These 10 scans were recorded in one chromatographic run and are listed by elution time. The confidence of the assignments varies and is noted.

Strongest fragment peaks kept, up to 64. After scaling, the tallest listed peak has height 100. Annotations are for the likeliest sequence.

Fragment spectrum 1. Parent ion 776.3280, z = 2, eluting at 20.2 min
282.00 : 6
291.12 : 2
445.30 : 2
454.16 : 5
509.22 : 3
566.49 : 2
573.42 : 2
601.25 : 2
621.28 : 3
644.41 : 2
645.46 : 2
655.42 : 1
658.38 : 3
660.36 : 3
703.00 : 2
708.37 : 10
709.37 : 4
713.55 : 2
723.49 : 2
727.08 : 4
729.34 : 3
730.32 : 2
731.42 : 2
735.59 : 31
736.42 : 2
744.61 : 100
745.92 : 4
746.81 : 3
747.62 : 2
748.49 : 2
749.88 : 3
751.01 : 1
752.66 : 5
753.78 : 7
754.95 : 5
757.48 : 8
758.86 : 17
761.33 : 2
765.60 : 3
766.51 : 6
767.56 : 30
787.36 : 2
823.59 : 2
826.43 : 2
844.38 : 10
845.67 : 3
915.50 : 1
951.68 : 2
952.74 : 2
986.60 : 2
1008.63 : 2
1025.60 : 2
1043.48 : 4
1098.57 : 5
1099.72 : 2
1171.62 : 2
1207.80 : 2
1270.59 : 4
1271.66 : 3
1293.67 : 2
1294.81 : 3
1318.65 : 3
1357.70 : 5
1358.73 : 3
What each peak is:
509.22 y_5
708.37 y_7
1098.57 y_11
1270.59 y_13
1357.70 y_14
454.16 b_4
601.25 b_5
658.38 b_6
729.34 b_7
844.38 b_8
1043.48 b_10
1318.65 b_13
826.43 b_8-H2O
767.56 precursor-H2O 2+
709.37 y_7 isotope
730.32 b_7 isotope
1099.72 y_11 isotope
1271.66 y_13 isotope
1358.73 y_14 isotope
Proposed peptides:
#1 H[Carbamidomethyl]SGDFGADAQGAM[Oxidation]SK (35%)
#2 [Carbamidomethyl]-HSGDFGADAQGAM[Oxidation]SK (35%)
#3 anything else (30%)

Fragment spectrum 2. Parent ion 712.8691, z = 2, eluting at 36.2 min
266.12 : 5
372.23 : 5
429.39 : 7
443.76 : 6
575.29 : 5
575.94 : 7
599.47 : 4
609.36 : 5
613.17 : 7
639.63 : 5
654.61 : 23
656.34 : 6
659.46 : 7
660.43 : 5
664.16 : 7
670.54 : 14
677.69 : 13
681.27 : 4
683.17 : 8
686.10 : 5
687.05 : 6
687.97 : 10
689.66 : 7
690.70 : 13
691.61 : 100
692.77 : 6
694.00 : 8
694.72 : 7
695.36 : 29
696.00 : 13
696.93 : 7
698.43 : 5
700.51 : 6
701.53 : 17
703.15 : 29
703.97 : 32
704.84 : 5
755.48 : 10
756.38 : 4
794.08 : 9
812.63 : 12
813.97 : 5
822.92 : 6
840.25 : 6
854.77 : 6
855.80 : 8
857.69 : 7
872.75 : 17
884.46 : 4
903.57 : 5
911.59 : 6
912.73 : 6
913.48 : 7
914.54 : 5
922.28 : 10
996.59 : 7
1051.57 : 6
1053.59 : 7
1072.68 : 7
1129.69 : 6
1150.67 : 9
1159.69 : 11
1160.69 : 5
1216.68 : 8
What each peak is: no assignments
Proposed peptides: unidentified

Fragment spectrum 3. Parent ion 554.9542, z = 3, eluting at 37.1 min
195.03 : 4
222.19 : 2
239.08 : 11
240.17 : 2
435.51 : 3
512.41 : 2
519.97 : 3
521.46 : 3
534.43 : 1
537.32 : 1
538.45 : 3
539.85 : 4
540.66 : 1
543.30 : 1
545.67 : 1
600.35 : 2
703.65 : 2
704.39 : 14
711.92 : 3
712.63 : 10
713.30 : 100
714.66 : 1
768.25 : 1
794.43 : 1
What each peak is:
435.51 y_6 2+
713.30 y_11 2+
521.46 y_12 3+
239.08 b_2
794.43 b_7
Proposed peptides:
#1 THPETLDK[Carbamidomethyl]FDKFK (25%)
#2 THPETLDKFDK[Carbamidomethyl]FK (10%)
#3 anything else (65%)

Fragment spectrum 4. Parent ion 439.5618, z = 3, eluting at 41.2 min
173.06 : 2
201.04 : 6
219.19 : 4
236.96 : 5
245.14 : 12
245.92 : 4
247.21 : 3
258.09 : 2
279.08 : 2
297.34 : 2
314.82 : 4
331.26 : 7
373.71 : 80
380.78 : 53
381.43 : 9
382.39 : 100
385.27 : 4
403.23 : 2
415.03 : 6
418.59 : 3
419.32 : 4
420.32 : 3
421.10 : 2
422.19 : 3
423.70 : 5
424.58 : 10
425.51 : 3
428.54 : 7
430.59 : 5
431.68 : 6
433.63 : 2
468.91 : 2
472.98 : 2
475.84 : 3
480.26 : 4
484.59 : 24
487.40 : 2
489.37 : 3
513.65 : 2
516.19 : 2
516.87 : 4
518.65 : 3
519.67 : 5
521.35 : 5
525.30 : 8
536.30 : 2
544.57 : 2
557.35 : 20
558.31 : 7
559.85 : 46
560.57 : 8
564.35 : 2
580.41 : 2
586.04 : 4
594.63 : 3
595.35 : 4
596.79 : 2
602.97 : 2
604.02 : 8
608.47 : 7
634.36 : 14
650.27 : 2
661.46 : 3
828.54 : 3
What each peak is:
489.37 y_3
245.14 y_3 2+
661.46 y_5
380.78 y_6 2+
385.27 b_3
557.35 b_4
558.31 b_4 isotope
Proposed peptides:
#1 DLRD[Carbamidomethyl]VGDWRK (35%)
#2 [Carbamidomethyl]-DLRDVGDWRK (25%)
#3 D[Carbamidomethyl]LRDVGDWRK (15%)
#4 anything else (25%)

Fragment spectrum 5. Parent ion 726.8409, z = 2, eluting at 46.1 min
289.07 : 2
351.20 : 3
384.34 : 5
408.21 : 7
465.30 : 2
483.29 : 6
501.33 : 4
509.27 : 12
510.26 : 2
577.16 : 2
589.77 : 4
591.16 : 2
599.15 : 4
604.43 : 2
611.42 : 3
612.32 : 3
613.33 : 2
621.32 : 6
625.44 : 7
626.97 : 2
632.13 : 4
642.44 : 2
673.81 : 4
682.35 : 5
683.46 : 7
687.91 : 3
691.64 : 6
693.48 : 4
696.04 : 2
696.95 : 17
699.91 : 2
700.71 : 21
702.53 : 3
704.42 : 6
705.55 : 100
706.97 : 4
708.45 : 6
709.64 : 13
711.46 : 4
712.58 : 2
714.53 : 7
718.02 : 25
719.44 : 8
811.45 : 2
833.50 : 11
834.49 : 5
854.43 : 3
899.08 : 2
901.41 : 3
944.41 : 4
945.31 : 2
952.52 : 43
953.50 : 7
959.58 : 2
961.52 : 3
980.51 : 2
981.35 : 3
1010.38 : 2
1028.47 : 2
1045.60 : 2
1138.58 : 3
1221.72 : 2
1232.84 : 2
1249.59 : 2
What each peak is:
351.20 y_3
408.21 y_4
509.27 y_5
719.44 y_7
833.50 y_8
961.52 y_9
944.41 b_8
1045.60 b_9
604.43 y_6-H2O
1028.47 b_9-NH3
718.02 precursor-H2O 2+
510.26 y_5 isotope
834.49 y_8 isotope
945.31 b_8 isotope
Proposed peptides:
#1 [Carbamyl]-C[Carbamidomethyl]AGC[Carbamidomethyl]KNPITGFGK (80%)
#2 C[Carbamidomethyl]AGC[Carbamidomethyl]K[Carbamyl]NPITGFGK (5%)
#3 anything else (15%)

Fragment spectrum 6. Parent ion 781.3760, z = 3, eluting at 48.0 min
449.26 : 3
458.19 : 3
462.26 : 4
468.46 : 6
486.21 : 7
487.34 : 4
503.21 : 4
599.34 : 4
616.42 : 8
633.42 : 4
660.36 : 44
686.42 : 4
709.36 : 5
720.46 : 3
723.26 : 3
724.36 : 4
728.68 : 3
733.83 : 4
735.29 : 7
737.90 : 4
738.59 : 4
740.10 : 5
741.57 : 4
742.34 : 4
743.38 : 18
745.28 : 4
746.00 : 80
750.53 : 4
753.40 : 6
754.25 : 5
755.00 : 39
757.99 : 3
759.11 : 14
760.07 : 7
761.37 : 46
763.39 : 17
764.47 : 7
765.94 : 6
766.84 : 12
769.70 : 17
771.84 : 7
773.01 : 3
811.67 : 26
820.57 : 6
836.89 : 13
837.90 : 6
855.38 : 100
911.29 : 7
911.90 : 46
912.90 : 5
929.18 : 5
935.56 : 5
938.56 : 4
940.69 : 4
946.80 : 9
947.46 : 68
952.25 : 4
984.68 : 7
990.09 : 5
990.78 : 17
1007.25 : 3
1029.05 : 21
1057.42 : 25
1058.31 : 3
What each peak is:
761.37 y_14 2+
811.67 y_15 2+
855.38 y_16 2+
911.90 y_17 2+
947.46 y_18 2+
1029.05 y_19 2+
1057.42 y_20 2+
743.38 y_21 3+
449.26 b_4
633.42 b_6
720.46 b_7
Proposed peptides:
#1 NNGYAISTPTSEQ[Deamidated]YRGDGIAAR (35%)
#2 anything else (65%)

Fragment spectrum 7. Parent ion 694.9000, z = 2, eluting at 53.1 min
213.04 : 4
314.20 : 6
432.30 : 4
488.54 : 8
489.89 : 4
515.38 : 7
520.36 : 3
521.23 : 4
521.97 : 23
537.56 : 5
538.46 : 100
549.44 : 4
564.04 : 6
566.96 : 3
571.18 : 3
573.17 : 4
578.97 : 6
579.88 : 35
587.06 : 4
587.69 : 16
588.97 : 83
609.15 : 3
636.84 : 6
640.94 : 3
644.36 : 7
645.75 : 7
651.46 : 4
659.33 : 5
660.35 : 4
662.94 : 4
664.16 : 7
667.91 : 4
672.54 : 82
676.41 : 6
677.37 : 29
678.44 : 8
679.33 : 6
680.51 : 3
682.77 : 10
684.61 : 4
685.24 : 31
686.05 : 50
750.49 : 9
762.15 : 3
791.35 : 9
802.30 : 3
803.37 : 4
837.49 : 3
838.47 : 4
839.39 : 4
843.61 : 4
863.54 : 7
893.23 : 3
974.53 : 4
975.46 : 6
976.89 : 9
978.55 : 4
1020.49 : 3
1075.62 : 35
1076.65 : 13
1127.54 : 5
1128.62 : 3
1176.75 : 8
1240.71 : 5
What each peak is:
750.49 y_5
863.54 y_6
432.30 y_6 2+
978.55 y_7
489.89 y_7 2+
1075.62 y_8
538.46 y_8 2+
1176.75 y_9
588.97 y_9 2+
314.20 b_3
579.88 y_9-H2O 2+
686.05 precursor-H2O 2+
1076.65 y_8 isotope
Proposed peptides:
#1 VLTPDLYNK[Carbamidomethyl]LR (70%)
#2 anything else (30%)

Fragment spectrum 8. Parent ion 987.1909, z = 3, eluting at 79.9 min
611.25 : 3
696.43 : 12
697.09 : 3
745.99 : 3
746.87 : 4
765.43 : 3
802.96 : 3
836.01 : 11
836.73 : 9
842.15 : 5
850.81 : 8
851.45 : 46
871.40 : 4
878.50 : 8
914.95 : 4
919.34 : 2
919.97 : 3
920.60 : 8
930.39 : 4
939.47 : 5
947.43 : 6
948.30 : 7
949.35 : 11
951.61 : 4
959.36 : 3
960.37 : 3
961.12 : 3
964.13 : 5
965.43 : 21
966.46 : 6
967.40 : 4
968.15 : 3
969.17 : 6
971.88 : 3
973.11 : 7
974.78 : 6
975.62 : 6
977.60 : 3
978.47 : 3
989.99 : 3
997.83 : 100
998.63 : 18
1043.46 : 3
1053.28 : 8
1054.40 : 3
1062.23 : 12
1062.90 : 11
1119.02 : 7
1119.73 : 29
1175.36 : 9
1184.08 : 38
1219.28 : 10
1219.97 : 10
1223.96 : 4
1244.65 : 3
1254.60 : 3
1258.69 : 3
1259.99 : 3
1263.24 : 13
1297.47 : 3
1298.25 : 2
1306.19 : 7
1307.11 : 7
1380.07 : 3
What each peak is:
878.50 y_8
802.96 y_14 2+
851.45 y_15 2+
949.35 y_17 2+
997.83 y_18 2+
1062.90 y_19 2+
1119.73 y_20 2+
1184.08 y_21 2+
1219.97 y_22 2+
1263.24 y_23 2+
920.60 y_25 3+
965.43 b_9
1258.69 b_12
1175.36 y_21-H2O 2+
947.43 b_9-H2O
966.46 b_9 isotope
Proposed peptides:
#1 SLFSSAENEPPVPLVGN[Deamidated]WRPPQPVKGR (55%)
#2 SLFSSAENEPPVPLVGNWRPPQ[Deamidated]PVKGR (15%)
#3 SLFSSAENEPPVPLVGNWRPPQPVKGR isolated at M+1 (10%)
#4 anything else (20%)

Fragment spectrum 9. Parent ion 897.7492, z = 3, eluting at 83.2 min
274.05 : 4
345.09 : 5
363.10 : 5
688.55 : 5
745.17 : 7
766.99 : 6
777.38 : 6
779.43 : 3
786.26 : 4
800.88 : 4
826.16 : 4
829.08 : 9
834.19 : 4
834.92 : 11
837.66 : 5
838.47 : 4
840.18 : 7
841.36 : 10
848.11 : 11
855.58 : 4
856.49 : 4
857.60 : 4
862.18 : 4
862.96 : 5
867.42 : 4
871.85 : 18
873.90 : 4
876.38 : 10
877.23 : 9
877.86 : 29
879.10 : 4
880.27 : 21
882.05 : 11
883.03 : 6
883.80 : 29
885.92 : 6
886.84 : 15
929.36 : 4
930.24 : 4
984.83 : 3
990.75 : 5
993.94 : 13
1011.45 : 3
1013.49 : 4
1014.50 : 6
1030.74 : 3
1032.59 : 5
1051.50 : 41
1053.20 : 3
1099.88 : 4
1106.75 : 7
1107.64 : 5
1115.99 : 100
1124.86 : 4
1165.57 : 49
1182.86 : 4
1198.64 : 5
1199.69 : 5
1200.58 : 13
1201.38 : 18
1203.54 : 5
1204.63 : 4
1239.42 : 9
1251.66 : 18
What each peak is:
1115.99 y_17 2+
363.10 b_3
274.05 b_2-H2O
848.11 y_13 2+ or b_13 2+
Proposed peptides:
#1 [Carbamyl]-FTAVEDQYYC[Carbamidomethyl]VDC[Carbamidomethyl]YKNFVAKK (35%)
#2 anything else (65%)

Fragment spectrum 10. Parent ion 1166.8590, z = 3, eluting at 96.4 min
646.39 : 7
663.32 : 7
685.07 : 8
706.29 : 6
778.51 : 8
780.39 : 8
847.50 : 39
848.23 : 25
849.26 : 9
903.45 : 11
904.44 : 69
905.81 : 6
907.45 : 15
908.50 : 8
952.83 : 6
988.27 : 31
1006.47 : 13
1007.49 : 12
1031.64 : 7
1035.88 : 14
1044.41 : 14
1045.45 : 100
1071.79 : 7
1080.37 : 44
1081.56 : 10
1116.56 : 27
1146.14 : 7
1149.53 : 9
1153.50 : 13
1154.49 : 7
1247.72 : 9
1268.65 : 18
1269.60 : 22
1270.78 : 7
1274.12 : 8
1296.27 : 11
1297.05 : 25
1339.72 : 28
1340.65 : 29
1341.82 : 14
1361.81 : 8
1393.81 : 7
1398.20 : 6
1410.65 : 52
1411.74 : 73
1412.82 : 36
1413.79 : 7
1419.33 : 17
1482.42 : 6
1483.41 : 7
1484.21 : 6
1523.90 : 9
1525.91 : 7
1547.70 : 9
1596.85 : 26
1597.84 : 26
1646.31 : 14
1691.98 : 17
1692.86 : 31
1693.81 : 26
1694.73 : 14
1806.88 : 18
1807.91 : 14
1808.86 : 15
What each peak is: no assignments
Proposed peptides: not identified

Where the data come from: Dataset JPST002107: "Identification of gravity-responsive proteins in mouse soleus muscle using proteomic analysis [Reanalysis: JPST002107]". Source species: Mus musculus. Proteomic study of mouse soleus muscle under altered gravity (spaceflight, hypergravity and hindlimb unloading) to find gravity-responsive proteins linked to muscle and bone loss. Muscles from male C57BL/6J mice were analysed against matched controls, and soluble and insoluble protein fractions appear to have been measured separately. Protein cleavage by trypsin. The measurements used LTQ Orbitrap Elite as the mass spectrometer and CID for fragmentation. Fragments were measured at unit resolution, so match them within 0.5 m/z.